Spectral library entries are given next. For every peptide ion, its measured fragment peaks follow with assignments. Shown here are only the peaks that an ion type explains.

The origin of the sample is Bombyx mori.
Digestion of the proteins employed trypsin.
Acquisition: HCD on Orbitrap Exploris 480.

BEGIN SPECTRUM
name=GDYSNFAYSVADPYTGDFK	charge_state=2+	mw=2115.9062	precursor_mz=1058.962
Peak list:
202.083  6 internal SN
219.113  2 internal FA
223.109  2 internal YS-CO
233.093  2 internal YS-H2O
233.129  3 internal PY-CO
234.124  3 internal NF-CO
251.103  6 internal YS
261.124  4 internal PY
262.120  6 internal NF
274.102  2 internal TGD
294.182  13 y2
320.125  3 internal GDF
331.140  2 internal SNF-H2O
333.157  5 internal NFA
336.120  6 b3
347.136  2 internal YSN-H2O
349.152  6 internal SNF
365.147  4 internal YSN
373.175  1 internal SVAD
405.141  4 b4-H2O
409.210  3 y3
420.189  4 internal SNFA
423.151  3 b4
466.231  12 y4
512.215  3 internal YSNF
519.180  3 b5-H2O
520.167  5 b5-NH3
534.221  15 internal PYTGD
537.190  2 b5
549.270  2 y5-H2O
567.280  19 y5
656.269  2 a6
666.253  2 b6-H2O
667.238  6 b6-NH3
681.288  4 internal PYTGDF
684.264  7 b6
730.343  5 y6
737.289  2 b7-H2O
738.278  8 b7-NH3
755.301  4 b7
809.384  8 y7-H2O
827.396  100 y7
901.336  2 b8-NH3
918.361  2 b8
924.408  2 y8-H2O
942.424  15 y8
1013.460  22 y9
1112.528  10 y10
1181.555  2 y11-H2O
1199.561  25 y11
1344.604  2 y12-H2O
1362.626  21 y12
1433.666  15 y13
1580.732  5 y14
1694.774  2 y15
END SPECTRUM
Estimated probability: 99%

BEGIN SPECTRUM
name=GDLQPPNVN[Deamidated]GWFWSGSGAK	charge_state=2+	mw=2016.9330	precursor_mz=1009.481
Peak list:
159.093  6 W immonium
201.124  4 y2-NH3
218.151  4 y2
258.146  4 a3
275.172  6 y3
286.140  18 b3
309.157  9 internal PPN
311.172  4 internal PNV
362.205  4 y4
396.189  4 b4-H2O
408.226  14 internal PPNV
419.228  10 y5
488.255  6 y6-H2O
511.254  4 b5
523.253  27 internal PPNVN[Deamidated]
692.340  13 y7
754.353  12 y14++
793.873  4 y15-H2O++
794.375  6 y15-NH3++
802.881  100 y15++
839.411  9 y8
1082.508  40 y10
1197.537  33 y11
1296.603  8 y12
1410.652  7 y13
1507.699  15 y14
1586.742  5 y15-H2O
1587.748  6 y15-NH3
1604.757  34 y15
END SPECTRUM
Estimated probability: 90%